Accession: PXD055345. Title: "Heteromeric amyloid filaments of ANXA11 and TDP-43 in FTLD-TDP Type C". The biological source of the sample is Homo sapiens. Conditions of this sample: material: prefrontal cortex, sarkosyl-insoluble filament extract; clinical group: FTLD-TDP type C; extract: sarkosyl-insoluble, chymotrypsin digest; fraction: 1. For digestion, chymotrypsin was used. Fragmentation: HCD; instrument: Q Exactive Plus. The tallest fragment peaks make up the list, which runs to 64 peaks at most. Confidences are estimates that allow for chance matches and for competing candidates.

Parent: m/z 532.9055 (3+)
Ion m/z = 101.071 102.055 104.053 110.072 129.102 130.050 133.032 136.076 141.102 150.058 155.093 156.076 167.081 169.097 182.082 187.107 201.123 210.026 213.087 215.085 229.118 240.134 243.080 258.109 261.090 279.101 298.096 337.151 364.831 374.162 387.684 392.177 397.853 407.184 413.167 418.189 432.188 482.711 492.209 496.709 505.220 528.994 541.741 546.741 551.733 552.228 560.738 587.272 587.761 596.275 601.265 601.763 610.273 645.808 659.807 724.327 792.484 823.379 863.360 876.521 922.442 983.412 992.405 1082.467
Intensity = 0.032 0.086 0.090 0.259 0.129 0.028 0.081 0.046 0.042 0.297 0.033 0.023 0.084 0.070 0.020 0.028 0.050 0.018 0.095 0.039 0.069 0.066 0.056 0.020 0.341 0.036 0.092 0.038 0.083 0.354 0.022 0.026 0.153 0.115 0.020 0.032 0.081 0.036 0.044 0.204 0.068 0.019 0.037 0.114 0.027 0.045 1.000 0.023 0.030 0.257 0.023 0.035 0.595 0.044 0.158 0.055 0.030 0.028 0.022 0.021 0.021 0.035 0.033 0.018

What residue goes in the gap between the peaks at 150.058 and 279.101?
The spacing of 129.043 matches glutamate (E), whose residue mass is 129.043.

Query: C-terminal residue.
Methionine, i.e. M.

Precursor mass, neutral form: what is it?
Using (m/z − 1.00728) × 3, the mass is 1595.695 Da.

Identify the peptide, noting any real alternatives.
HC[Carbamidomethyl]GARSGHEQVVEM 99%

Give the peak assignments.
y1	150.058
y2	279.101
b2	298.096
b8	863.360
b8^2	432.188
b9	992.405
b9^2	496.709
b10^2	560.738
b11^2	610.273
b12^2	659.807
b13^2	724.327
y2-18	261.090
b10-18^2	551.733
b10-17^2	552.228
b11-18^2	601.265
b11-17^2	601.763
int. VE-28	201.123
int. VE	229.118
int. EQ	258.109
imm. Q	101.071
imm. E	102.055
imm. M	104.053
imm. H	110.072

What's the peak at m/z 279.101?
The ion y2 gives the peak at m/z 279.101; it corresponds to the last 2 residues (EM), charge 1+.